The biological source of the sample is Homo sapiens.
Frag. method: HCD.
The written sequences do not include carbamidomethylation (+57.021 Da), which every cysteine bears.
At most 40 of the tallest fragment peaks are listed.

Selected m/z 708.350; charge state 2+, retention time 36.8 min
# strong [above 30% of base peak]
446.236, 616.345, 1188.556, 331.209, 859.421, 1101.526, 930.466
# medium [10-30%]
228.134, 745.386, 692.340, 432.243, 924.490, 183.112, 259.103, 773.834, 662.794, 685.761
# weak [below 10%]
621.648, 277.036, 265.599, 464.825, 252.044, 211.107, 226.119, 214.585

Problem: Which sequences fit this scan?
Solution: LNSGNANEAVN[+0.9840]GVR (0.99)

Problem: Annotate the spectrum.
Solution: b_2-NH3 at 211.107 | b_2 at 228.134 | internal NSG at 259.103 | y_3 at 331.209 | y_4 at 446.236 | y_6 at 616.345 | y_7 at 745.386 | y_8 at 859.421 | y_9 at 930.466 | y_11 at 1101.526 | y_12 at 1188.556

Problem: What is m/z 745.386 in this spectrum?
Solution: The annotation at m/z 745.386 is y_7, which stands for the last 7 residues (EAVNGVR), charge 1+.